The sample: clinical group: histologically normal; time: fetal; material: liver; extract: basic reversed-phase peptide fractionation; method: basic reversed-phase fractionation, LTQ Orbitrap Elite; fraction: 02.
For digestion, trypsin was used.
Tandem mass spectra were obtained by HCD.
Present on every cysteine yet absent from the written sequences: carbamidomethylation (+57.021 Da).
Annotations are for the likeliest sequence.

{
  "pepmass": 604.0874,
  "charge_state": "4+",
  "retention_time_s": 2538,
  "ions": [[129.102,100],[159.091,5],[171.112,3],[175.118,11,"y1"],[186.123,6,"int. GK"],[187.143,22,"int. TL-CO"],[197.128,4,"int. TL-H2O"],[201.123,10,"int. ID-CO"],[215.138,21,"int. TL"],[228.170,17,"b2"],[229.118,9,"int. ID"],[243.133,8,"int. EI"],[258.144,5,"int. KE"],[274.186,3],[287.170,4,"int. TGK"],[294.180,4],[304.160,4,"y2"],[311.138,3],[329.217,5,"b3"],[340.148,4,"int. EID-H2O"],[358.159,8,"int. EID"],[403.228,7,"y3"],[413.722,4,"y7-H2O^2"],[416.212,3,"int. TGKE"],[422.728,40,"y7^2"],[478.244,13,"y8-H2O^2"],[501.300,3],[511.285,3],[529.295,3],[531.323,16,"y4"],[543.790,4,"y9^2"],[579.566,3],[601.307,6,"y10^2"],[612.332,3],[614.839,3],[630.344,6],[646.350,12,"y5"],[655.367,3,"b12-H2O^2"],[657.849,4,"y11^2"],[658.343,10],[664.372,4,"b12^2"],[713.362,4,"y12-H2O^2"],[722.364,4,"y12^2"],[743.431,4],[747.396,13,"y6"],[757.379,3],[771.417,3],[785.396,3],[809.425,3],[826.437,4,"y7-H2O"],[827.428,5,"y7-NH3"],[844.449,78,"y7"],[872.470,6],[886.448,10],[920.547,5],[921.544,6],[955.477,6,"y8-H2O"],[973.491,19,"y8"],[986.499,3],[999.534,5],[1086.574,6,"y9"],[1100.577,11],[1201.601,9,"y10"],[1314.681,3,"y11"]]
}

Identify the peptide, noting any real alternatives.
#1 VKTLTGKEIEIDIEPTDKVER [99%]

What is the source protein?
Ubiquitin-like protein NEDD8 (NEDD8, Q15843), residues 5 to 25.